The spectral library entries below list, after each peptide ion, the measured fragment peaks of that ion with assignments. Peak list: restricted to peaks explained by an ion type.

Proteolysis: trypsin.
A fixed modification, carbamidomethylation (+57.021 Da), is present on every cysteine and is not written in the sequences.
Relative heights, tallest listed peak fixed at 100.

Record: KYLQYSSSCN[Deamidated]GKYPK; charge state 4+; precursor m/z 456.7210
[129.10, 60.4%] = y1-H2O
[130.09, 13.1%] = y1-NH3
[133.04, 12.2%] = immonium C(cam)
[136.08, 100.0%] = immonium Y
[147.11, 21.1%] = y1
[226.15, 6.7%] = y2-H2O
[244.16, 33.1%] = y2
[292.16, 5.5%] = b2
[387.24, 5.3%] = b3-H2O
[405.25, 9.9%] = b3
[407.23, 7.6%] = y3
[434.20, 7.7%] = y7^2
[464.21, 9.6%] = internal N[Deamidated]GKY
[477.72, 6.3%] = y8^2
[516.28, 13.6%] = b4-NH3
[521.23, 5.8%] = y9^2
[533.31, 7.7%] = b4
[592.35, 10.3%] = y5
[707.37, 19.4%] = y6
[867.41, 6.6%] = y7
Confidence: confident, 99%